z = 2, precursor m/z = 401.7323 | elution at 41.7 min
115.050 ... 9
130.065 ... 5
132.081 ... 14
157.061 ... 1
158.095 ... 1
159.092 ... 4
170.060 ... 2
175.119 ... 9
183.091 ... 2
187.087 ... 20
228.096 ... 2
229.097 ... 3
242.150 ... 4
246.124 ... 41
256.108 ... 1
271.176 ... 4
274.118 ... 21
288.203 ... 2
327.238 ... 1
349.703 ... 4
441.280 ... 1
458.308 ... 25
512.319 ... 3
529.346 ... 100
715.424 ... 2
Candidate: SWAGLLR 99%
Formula: C37H59N11O9
Calculated mass: 801.4497 Da
Precursor mass error: +0.4 ppm
Share of listed intensity explained: 79%
Bonds covered: 5 of 6
Residues whose order the peaks leave open: G4-L5
Fragment annotation:
115.050 ... 9 <unknown>
130.065 ... 5 <unknown>
132.081 ... 14 <unknown>
157.061 ... 1 <unknown>
158.095 ... 1 <y(1)-NH3>
159.092 ... 4 <Imm-W>
170.060 ... 2 <unknown>
175.119 ... 9 <y(1)>
183.091 ... 2 <unknown>
187.087 ... 20 <unknown>
228.096 ... 2 <unknown>
229.097 ... 3 <unknown>
242.150 ... 4 <internal AGL>
246.124 ... 41 <a(2)>
256.108 ... 1 <b(2)-H2O>
271.176 ... 4 <y(2)-NH3>
274.118 ... 21 <b(2)>
288.203 ... 2 <y(2)>
327.238 ... 1 <unknown>
349.703 ... 4 <y(6)-NH3^2>
441.280 ... 1 <y(4)-NH3>
458.308 ... 25 <y(4)>
512.319 ... 3 <y(5)-NH3>
529.346 ... 100 <y(5)>
715.424 ... 2 <y(6)>

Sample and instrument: The sample is from Homo sapiens. Digestion was done with trypsin. The fragments were produced by HCD.